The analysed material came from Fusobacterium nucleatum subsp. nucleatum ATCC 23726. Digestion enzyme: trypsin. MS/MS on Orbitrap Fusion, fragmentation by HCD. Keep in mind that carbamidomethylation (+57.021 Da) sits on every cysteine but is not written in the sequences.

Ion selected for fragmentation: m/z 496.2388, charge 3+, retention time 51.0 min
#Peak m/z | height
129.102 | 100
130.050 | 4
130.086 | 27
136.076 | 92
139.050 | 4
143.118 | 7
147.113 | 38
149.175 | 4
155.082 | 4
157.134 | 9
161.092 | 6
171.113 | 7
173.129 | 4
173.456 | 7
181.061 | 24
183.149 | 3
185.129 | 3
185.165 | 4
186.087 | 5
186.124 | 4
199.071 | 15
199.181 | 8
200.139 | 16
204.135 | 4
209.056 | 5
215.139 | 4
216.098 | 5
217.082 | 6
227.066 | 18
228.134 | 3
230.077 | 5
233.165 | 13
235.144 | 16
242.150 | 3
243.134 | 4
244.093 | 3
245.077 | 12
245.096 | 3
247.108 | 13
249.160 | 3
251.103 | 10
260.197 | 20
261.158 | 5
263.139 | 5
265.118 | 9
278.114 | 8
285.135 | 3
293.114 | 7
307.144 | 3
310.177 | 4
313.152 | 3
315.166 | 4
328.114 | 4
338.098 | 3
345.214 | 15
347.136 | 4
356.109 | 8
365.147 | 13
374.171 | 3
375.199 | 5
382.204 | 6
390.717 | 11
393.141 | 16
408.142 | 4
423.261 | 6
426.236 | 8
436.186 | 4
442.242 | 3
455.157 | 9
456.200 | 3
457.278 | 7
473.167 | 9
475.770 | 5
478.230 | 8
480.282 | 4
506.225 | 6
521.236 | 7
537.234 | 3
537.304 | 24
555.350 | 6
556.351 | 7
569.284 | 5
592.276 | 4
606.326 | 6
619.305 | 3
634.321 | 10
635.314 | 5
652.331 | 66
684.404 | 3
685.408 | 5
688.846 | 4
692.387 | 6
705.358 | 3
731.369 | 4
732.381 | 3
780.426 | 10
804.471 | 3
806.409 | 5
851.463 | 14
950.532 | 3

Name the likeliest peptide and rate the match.
EDEYVAKN(deam)GGYLK
Certainty: 0.99

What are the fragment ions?
147.113 is y1+ | 260.197 is y2+ | 423.261 is y3+ | 480.282 is y4+ | 537.304 is y5+ | 652.331 is y6+ | 780.426 is y7+ | 390.717 is y7++ | 851.463 is y8+ | 426.236 is y8++ | 950.532 is y9+ | 475.770 is y9++ | 245.077 is b2+ | 129.102 is y1-H2O+ | 130.086 is y1-NH3+ | 382.204 is y7-NH3++ | 227.066 is b2-H2O+ | 356.109 is b3-H2O+ | 217.082 is a2+ | 230.077 is internal N(deam)GG | 278.114 is internal GGY | 315.166 is internal AKN(deam) | 393.141 is internal N(deam)GGY | 408.142 is internal DEY | 136.076 is immonium Y

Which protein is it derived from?
Uncharacterized protein (HMPREF0397_1010, D5RCS5), residues 67 to 79.

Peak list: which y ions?
y1, y2, y3, y4, y5, y6, y7, y8 and y9.

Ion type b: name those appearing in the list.
b2.

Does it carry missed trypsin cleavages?
1, on the C-terminal side of K7.